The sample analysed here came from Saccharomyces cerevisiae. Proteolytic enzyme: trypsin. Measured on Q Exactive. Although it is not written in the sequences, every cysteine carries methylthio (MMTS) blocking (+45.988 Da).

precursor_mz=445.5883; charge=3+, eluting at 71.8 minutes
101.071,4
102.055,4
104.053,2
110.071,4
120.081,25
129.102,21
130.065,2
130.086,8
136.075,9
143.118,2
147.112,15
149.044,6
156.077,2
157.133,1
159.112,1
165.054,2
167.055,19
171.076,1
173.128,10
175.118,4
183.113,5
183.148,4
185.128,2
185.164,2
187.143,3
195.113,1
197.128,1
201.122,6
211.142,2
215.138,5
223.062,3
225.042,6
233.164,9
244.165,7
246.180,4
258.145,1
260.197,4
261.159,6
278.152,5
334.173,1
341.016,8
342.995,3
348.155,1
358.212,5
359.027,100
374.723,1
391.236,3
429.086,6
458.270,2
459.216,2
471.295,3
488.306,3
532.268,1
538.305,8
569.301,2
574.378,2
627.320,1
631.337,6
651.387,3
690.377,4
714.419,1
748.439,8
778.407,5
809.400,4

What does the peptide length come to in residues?
Residue count: 11.

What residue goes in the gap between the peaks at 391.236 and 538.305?
The interval measures 147.069 and matches phenylalanine (F), residue mass 147.068.

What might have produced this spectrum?
KSNKEPIFLMK [99%]

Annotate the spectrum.
ion	m/z
E immonium	102.055
M immonium	104.053
F immonium	120.081
y1-H2O	129.102
y1-NH3	130.086
y1	147.112
y2	278.152
b6-NH3++	334.173
int. PIF	358.212
y6++	374.723
y3	391.236
b4	458.270
int. SNKE	459.216
int. PIFL	471.295
y4	538.305
b5-H2O	569.301
y5	651.387
y6	748.439

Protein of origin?
Protein-lysine N-methyltransferase EFM1 (EFM1, P38732), residues 568 to 578.